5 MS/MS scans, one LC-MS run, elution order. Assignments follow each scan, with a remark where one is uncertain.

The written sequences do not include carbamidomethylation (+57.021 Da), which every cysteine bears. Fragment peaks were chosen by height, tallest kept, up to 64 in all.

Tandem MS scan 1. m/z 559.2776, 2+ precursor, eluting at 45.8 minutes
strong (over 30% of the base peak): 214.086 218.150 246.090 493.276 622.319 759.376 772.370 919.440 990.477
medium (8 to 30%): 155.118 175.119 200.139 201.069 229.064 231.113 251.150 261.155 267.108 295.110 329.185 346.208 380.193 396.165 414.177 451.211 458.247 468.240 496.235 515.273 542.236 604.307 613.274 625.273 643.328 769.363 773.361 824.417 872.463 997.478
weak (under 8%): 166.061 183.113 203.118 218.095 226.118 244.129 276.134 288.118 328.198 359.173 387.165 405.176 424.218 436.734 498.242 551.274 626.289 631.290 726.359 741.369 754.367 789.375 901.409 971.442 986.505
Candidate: no peptide assigned

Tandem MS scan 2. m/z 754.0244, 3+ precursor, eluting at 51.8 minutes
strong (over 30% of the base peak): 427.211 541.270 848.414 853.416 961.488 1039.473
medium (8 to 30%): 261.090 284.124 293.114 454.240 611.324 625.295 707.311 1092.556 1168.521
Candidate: not identified

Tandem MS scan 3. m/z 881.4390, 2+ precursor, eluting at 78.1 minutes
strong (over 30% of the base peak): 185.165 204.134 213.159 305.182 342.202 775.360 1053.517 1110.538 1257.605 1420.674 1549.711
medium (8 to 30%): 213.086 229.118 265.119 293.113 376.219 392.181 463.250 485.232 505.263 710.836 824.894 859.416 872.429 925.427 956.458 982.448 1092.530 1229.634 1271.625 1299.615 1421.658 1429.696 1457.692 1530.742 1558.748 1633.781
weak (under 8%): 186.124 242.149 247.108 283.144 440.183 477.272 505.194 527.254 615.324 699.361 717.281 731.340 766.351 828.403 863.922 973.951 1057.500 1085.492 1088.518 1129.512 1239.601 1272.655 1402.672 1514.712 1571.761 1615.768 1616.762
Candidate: IVEYFGPGAETISATGK plus a sodium ion in place of a proton (+21.982 Da), site not determined
Certainty: fairly high
Other candidates: nothing close
Assigned peaks: {"y2": 204.13, "y3": 305.18, "y4": 376.22, "y5": 463.25, "y8": 828.40, "y10": 956.46, "y11": 1053.52, "y12": 1110.54, "y13": 1257.61, "y14": 1420.67, "y14++": 710.84, "y15": 1549.71, "y15++": 775.36, "y16++": 824.89, "b2": 213.16, "b3": 342.20, "b4": 505.26, "b10": 1085.49, "b12": 1299.62, "b14": 1457.69, "b15": 1558.75, "b16": 1615.77, "y2-H2O": 186.12, "y12-H2O": 1092.53, "y13-H2O": 1239.60, "y14-H2O": 1402.67, "y15-H2O++": 766.35, "a2": 185.17, "a4": 477.27, "a10": 1057.50, "a12": 1271.63, "a14": 1429.70, "a15": 1530.74, "precursor-H2O++": 872.43, "int(VE)": 229.12, "int(EY-CO)": 265.12, "int(EY)": 293.11, "int(VEY)": 392.18, "int(EYF)": 440.18, "b16 isotope": 1616.76}

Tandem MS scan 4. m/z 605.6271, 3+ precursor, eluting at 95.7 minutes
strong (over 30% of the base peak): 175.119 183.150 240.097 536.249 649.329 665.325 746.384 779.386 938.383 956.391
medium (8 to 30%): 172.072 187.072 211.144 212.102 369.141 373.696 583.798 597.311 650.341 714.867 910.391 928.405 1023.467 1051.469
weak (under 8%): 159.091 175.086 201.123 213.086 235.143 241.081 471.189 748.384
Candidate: EQEVYVGELPLMTER, carrying a sodium ion in place of a proton (+21.982 Da) at an undetermined site
Certainty: fairly high
Other candidates: nothing close
Assigned peaks: {"y1": 175.12, "y4": 536.25, "y5": 649.33, "y6": 746.38, "y6++": 373.70, "y10++": 583.80, "y11++": 665.33, "y12++": 714.87, "y13++": 779.39, "b8": 956.39, "b2-H2O": 240.10, "b2-NH3": 241.08, "b3-H2O": 369.14, "b8-H2O": 938.38, "b9-H2O": 1051.47, "a8": 928.41, "int(LP-CO)": 183.15, "int(LP)": 211.14}

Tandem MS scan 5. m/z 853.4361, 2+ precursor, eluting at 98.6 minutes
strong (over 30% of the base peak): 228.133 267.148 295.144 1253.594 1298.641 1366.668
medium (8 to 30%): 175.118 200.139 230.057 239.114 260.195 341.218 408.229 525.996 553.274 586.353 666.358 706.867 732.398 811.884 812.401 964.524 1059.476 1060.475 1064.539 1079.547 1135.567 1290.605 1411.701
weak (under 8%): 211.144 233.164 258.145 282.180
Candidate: FFLYADNLNPTQLK plus a sodium ion in place of a proton (+21.982 Da), site not determined
Certainty: low
Other candidates: nothing close
Assigned peaks: {"y2": 260.20, "y5": 586.35, "y9": 1064.54, "y10": 1135.57, "y11": 1298.64, "y12": 1411.70, "b2": 295.14, "b3": 408.23, "b4-H2O": 553.27, "a2": 267.15, "int(NL-CO)": 200.14, "int(NL)": 228.13}

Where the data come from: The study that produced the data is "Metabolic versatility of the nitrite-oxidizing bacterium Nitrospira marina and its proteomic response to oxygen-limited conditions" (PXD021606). The sample was taken from Nitrospira marina Nb-295. The sample: strain: Nb-295; material: cells. The peptides result from digestion with trypsin. Instrument for these spectra: Q Exactive.